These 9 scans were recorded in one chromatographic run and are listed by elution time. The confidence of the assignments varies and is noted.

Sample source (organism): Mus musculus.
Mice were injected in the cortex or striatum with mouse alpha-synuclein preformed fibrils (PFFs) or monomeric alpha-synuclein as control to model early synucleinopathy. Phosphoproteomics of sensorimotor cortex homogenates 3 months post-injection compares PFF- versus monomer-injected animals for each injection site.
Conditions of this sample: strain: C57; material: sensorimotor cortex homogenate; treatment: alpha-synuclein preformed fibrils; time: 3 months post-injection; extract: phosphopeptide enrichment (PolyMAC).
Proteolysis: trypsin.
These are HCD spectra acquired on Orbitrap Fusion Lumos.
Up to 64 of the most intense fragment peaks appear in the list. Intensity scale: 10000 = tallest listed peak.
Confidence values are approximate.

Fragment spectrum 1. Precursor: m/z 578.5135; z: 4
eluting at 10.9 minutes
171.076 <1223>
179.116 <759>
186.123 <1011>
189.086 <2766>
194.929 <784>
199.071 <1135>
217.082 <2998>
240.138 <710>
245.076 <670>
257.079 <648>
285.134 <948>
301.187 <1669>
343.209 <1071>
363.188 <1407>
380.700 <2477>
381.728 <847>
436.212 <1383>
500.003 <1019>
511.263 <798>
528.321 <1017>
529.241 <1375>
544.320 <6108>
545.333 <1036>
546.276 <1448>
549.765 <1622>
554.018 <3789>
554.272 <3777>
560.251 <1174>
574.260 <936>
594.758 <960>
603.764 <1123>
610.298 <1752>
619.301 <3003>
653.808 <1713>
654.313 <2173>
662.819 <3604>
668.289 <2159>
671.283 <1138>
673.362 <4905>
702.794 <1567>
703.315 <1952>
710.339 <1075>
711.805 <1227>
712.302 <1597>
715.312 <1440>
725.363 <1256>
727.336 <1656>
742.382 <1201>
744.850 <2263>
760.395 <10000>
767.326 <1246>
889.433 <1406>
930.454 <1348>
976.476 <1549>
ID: SESHRKS[Phospho]LGSGESESESRPGK
Est. probability: 0.90
Alternatives: SESHRKSLGS[Phospho]GESESESRPGK, probability 0.05
The peaks do not settle the modification site.
Fragment annotation (first sequence):
y2-18: 186.123
a2: 189.086
b2-18: 199.071
b2: 217.082
y3: 301.187
b6^2: 363.188
y7^2: 380.700
y8-18^2: 436.212
y5: 544.320
p-98^4: 554.018
p-98^4 iso1: 554.272
p-17^4: 574.260
b11-18^2: 594.758
b11^2: 603.764
b12-98^2: 619.301
b13-98^2: 662.819
b12^2: 668.289
y6: 673.362
b13-18^2: 702.794
y14^2: 710.339
b13^2: 711.805
b13^2 iso1: 712.302
b6: 725.363
b14-98^2: 727.336
y7-18: 742.382
y15-98^2: 744.850
y7: 760.395
b14-18^2: 767.326
y8: 889.433
y9: 976.476

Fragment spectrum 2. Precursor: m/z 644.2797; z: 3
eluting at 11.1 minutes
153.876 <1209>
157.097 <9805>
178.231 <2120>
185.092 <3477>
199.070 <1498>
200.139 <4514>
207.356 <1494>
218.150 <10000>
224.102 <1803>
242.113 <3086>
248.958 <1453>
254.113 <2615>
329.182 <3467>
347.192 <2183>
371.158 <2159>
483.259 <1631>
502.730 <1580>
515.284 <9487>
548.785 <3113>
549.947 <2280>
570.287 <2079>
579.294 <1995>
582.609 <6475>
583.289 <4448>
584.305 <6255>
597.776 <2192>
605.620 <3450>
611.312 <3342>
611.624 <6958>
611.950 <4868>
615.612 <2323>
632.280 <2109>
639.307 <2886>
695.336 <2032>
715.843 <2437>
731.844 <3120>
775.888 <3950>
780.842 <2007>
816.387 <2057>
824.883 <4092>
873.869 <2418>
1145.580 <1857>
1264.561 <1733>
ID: SPGEAKS[Phospho]PSEAKS[Phospho]PAEAK
Est. probability: 0.98
Fragment annotation:
a2: 157.097
b2: 185.092
y2-18: 200.139
y2: 218.150
b3-18: 224.102
b3: 242.113
y3-18: 329.182
y3: 347.192
b4: 371.158
int PGEAK: 483.259
y5: 515.284
y11-98^2: 548.785
b6: 570.287
y6-98: 584.305
y11^2: 597.776
p-98^3: 611.624
y12-98^2: 632.280
b7-98: 639.307
y14-98^2: 731.844
y14^2: 780.842
y16-98^2: 824.883
y16^2: 873.869

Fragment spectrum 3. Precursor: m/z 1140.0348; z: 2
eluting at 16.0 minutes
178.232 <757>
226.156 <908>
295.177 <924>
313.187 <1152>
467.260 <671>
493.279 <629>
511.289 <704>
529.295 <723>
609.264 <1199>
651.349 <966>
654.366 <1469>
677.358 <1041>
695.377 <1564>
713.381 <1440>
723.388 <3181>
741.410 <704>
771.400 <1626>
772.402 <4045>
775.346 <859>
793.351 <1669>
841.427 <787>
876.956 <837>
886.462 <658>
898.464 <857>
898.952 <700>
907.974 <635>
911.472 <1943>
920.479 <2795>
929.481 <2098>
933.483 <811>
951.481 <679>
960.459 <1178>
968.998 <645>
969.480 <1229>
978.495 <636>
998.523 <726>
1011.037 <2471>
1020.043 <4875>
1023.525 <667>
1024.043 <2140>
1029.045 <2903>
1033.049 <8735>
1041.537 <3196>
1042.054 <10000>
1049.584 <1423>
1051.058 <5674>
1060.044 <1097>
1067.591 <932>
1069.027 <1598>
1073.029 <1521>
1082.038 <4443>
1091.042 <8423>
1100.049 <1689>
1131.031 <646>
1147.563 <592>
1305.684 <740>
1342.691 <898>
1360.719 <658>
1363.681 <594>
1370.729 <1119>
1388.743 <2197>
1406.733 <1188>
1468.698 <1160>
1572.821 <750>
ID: AQGQIRS[Phospho]PTKTHTPSPTS[Phospho]PK
Est. probability: 0.55
Alternatives: AQGQIRS[Phospho]PTKTHTPSPT[Phospho]SPK, probability 0.10; AQGQIRSPTKTHT[Phospho]PSPTS[Phospho]PK, probability 0.05; AQGQIRS[Phospho]PTKTHTPS[Phospho]PTSPK, probability 0.05; something unlisted, probability 0.25
The peaks do not settle the modification site.
Fragment annotation (first sequence):
y2-18: 226.156
y3-98: 313.187
y5-98: 511.289
y5: 609.264
b6: 654.366
y7-98: 695.377
b7-98: 723.388
y7-18: 775.346
y7: 793.351
y16-98^2: 898.952
y9-98: 933.483
b18-98^2: 969.480
b10-98: 1049.584
p-98^2: 1091.042
p-18^2: 1131.031
b10: 1147.563
y13-98: 1360.719
b13-98: 1388.743
b13-18: 1468.698
b15-98: 1572.821

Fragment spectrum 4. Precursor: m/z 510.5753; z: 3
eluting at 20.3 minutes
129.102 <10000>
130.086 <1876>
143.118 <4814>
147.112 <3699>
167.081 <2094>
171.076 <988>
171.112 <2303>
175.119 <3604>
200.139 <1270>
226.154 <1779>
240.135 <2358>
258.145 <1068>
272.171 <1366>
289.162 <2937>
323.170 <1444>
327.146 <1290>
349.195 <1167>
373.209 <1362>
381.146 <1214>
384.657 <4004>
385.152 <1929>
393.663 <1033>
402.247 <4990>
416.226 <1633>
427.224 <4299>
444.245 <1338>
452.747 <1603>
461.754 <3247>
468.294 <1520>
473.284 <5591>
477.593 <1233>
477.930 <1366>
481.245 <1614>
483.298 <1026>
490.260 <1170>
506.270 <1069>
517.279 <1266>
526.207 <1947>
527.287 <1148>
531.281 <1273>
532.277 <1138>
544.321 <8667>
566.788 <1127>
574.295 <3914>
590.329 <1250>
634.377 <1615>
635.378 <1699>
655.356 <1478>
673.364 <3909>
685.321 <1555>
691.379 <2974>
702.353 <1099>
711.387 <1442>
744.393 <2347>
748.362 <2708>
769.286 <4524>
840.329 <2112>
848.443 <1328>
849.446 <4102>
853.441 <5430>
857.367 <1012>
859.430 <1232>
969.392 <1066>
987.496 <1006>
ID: QNYHQDAEAAINR
Est. probability: 0.99
Fragment annotation:
y1: 175.119
y2: 289.162
b5-18^2: 327.146
b6-18^2: 384.657
b6-17^2: 385.152
b6^2: 393.663
y3: 402.247
y4: 473.284
b4-17: 526.207
y5: 544.321
y6-18: 655.356
y6: 673.364
y7: 744.393
b6-17: 769.286
b7-17: 840.329
y8: 859.430
y9: 987.496

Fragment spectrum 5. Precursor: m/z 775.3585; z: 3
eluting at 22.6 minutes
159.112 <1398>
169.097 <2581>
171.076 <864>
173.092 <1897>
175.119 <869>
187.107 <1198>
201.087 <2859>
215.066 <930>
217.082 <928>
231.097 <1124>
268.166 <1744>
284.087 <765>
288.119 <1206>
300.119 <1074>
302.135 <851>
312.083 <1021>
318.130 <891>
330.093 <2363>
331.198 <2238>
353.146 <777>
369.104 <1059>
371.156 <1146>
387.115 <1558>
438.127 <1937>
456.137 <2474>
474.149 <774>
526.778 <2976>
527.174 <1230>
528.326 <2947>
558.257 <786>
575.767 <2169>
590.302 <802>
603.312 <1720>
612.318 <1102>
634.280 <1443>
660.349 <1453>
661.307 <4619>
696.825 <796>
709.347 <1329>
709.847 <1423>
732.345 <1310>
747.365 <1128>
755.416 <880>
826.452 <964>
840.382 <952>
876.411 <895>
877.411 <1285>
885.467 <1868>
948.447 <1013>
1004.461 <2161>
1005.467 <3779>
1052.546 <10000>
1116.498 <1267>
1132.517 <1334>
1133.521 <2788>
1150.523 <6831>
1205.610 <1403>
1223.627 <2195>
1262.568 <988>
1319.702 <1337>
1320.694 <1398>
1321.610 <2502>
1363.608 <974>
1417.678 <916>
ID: AETSESSGSAPAVPEASAS[Phospho]PKQR
Est. probability: 0.75
Alternatives: AETSESSGSAPAVPEAS[Phospho]ASPKQR, probability 0.15
The peaks do not settle the modification site.
Fragment annotation (first sequence):
a2: 173.092
y1: 175.119
b2: 201.087
int PAV: 268.166
int EAS: 288.119
int ETS-18: 300.119
b3: 302.135
int ETS: 318.130
b4-18: 371.156
y10-98^2: 526.778
y4: 528.326
y10^2: 575.767
y13-98^2: 660.349
y13^2: 709.347
y13^2 iso1: 709.847
y7-98: 755.416
y8-98: 826.452
y10-98: 1052.546
y10-18: 1132.517
y10: 1150.523
y13-98: 1319.702
y13-98 iso1: 1320.694
y13: 1417.678
Probably mixed in: SVTEQGAELSNEER [z=2] - b2 187.107, y5 634.280, y6 747.365, y7 876.411, y9 1004.461

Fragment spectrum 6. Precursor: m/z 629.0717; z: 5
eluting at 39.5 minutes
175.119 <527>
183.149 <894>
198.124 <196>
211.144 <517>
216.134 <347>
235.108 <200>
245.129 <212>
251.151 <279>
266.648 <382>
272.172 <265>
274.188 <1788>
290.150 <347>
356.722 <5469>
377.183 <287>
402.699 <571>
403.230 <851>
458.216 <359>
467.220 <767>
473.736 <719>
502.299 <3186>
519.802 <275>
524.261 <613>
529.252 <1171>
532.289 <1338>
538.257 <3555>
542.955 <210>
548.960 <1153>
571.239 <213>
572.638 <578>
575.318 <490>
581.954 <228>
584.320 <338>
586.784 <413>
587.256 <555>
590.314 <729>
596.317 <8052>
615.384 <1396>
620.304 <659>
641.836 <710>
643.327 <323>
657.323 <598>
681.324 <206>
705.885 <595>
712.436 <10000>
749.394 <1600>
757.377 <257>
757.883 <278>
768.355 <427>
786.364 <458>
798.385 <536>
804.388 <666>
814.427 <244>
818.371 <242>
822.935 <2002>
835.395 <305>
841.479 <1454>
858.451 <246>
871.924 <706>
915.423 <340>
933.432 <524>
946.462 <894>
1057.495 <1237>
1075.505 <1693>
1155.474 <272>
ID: LHHYDERSDGESDS[Phospho]PEKEAEFAPYPR
Est. probability: 0.25
Alternatives: LHHY[Phospho]DERSDGESDSPEKEAEFAPYPR, probability 0.25; LHHYDERSDGES[Phospho]DSPEKEAEFAPYPR, probability 0.10; something unlisted, probability 0.40
The peaks do not settle the modification site.
Fragment annotation (first sequence):
y1: 175.119
b2: 251.151
y4^2: 266.648
y2: 272.172
b7-18^2: 467.220
y4: 532.289
b7-18: 933.432

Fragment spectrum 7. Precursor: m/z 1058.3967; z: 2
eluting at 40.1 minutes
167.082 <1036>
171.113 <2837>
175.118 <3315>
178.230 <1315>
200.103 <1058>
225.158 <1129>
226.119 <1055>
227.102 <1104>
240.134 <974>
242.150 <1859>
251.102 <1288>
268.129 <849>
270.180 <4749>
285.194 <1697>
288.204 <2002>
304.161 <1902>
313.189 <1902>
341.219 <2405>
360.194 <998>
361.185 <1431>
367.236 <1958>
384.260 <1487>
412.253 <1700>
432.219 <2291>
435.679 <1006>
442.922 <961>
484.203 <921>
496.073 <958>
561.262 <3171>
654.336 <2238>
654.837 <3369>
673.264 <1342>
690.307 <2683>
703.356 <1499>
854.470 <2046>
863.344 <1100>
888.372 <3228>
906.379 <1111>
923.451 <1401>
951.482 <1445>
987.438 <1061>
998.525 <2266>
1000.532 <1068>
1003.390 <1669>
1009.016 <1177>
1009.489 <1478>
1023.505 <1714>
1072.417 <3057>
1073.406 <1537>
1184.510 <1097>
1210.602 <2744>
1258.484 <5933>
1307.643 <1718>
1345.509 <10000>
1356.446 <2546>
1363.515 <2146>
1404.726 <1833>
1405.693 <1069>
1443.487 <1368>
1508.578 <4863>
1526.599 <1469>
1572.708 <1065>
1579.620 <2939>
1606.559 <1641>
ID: GLVAAYSGES[Phospho]DS[Phospho]EEEQER
Est. probability: 0.75
Alternatives: GLVAAYS[Phospho]GES[Phospho]DSEEEQER, probability 0.10; GLVAAYS[Phospho]GESDS[Phospho]EEEQER, probability 0.05
The peaks do not settle the modification site.
Fragment annotation (first sequence):
b2: 171.113
y1: 175.118
int VAA: 242.150
b3: 270.180
y2: 304.161
b4: 341.219
a5: 384.260
b5: 412.253
y3: 432.219
y4: 561.262
y5: 690.307
y7-98: 888.372
y8-98: 1003.390
y11-98: 1356.446
y12-98: 1443.487
y13-98: 1606.559

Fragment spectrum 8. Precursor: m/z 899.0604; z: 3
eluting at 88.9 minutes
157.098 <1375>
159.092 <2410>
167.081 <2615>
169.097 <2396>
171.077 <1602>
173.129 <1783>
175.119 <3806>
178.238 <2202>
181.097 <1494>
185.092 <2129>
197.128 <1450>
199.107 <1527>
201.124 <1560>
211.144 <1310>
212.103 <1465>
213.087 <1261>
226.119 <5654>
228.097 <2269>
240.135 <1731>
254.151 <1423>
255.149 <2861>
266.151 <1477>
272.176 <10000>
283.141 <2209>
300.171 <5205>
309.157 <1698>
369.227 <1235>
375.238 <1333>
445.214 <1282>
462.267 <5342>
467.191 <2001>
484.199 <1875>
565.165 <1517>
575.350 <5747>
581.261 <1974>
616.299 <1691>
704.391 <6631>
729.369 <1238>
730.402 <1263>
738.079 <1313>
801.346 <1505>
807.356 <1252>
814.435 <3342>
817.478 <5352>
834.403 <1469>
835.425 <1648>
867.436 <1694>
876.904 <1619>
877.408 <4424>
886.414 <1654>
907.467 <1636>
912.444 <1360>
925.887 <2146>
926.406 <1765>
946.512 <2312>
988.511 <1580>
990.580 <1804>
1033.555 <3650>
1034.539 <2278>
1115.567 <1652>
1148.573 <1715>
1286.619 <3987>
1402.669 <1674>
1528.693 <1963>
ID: WILSS[Phospho]AAPQGSDS[Phospho]SDSELELSTVR
Est. probability: 0.15
Alternatives: WILS[Phospho]SAAPQGSDS[Phospho]SDSELELSTVR, probability 0.10; WILSS[Phospho]AAPQGSDSS[Phospho]DSELELSTVR, probability 0.10; WILSS[Phospho]AAPQGS[Phospho]DSSDSELELSTVR, probability 0.10; something unlisted, probability 0.55
The peaks do not settle the modification site.
Fragment annotation (first sequence):
imm W: 159.092
y1: 175.119
int AAP: 240.135
a2: 272.176
int PQG: 283.141
b2: 300.171
y3: 375.238
y4: 462.267
y5: 575.350
y6: 704.391
y7: 817.478
y8: 946.512
y9: 1033.555
y10: 1148.573

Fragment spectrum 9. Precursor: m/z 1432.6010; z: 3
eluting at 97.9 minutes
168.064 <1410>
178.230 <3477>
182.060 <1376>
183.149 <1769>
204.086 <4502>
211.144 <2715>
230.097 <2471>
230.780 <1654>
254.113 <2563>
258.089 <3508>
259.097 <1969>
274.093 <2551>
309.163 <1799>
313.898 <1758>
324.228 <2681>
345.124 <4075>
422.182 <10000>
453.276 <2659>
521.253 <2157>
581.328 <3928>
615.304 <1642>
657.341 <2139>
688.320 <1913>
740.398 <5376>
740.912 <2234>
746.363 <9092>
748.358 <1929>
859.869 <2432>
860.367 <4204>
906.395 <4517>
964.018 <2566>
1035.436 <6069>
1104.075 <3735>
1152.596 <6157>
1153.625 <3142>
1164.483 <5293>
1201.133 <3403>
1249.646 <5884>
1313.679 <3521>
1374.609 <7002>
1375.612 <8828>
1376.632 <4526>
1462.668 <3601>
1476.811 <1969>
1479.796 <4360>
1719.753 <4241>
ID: LIPLLEQPVT[Phospho]EDDS[Phospho]EEEFFDAPC[Carbamidomethyl]SPLEEC[Carbamidomethyl]PQVSC[Carbamidomethyl]R
Est. probability: 0.65
Alternatives: LIPLLEQPVTEDDS[Phospho]EEEFFDAPC[Carbamidomethyl]S[Phospho]PLEEC[Carbamidomethyl]PQVSC[Carbamidomethyl]R, probability 0.15; LIPLLEQPVT[Phospho]EDDSEEEFFDAPC[Carbamidomethyl]S[Phospho]PLEEC[Carbamidomethyl]PQVSC[Carbamidomethyl]R, probability 0.10
The peaks do not settle the modification site.
Fragment annotation (first sequence):
b3: 324.228
int PC[Carbamidomethyl]S: 345.124
y3: 422.182
y4: 521.253
int PLLEQ: 581.328
y6: 746.363
y14^2: 859.869
y14^2 iso1: 860.367
y7: 906.395
y8: 1035.436
y9: 1164.483
b11: 1313.679
y11: 1374.609
y11 iso1: 1375.612